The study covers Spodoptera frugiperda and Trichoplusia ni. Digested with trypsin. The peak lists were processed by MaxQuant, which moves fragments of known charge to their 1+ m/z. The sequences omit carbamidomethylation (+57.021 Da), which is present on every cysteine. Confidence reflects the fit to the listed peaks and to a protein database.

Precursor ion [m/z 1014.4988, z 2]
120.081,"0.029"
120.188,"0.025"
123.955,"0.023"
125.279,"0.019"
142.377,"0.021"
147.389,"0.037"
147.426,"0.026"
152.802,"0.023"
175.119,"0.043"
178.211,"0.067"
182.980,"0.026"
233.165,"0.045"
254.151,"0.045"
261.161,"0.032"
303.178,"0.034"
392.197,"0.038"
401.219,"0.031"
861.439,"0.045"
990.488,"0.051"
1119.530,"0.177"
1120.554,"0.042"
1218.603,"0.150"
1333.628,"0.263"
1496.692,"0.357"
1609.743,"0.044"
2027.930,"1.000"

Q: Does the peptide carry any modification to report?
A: No, none to report.

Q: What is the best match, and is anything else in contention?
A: FLGTLYDVEETINTEQR
Estimated confidence: 99%

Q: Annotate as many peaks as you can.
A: {"F immonium": 120.081, "y1": 175.119, "a2": 233.165, "b2": 261.161, "y2": 303.178, "b4-H2O": 401.219, "y7": 861.439, "y8": 990.488, "y9": 1119.530, "y10": 1218.603, "y11": 1333.628, "y12": 1496.692}